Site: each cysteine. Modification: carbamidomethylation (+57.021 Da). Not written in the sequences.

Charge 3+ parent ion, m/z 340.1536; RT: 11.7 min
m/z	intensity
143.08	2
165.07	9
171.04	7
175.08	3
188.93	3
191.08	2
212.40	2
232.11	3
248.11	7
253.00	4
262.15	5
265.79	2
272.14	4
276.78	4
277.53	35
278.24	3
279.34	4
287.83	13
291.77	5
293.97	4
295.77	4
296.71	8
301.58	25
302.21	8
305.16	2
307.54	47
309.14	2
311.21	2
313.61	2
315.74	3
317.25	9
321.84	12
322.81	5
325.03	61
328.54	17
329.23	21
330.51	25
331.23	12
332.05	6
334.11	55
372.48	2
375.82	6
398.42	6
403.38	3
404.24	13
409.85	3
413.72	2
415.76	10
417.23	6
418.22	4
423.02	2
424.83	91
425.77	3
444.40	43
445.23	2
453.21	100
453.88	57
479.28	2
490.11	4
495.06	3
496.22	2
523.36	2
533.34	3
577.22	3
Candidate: LGSQHS(ph)PGR
Estimated probability: 0.99
Chemical formula: C38H64N15O16P
Monoisotopic mass: 1017.4393 Da
Mass error: -0.3 ppm
Matched intensity: 45%
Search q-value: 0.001
Precursor neutral mass: 1017.439 Da
Peak labels:
  453.21 y8++
  424.83 y7++
  334.11 prec-H2O+++
  307.54 prec-H3PO4+++
  329.23 y3
  404.24 y8-H3PO4++
  415.76 y7-H2O++
  317.25 y5++
  165.07 y3++
  171.04 b2
  232.11 y2
  175.08 y1
  523.36 b5

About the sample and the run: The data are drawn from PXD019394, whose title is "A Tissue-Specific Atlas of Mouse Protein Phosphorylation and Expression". Species: Mus musculus. Sample details: run type: fraction series; material: testis; extract: phosphopeptides, SCX-IMAC enrichment; fraction: 10. The digestion used trypsin. Precursors were fragmented using CID; instrument: LTQ Orbitrap. Fragment masses are of low resolution, good to about 0.5 m/z.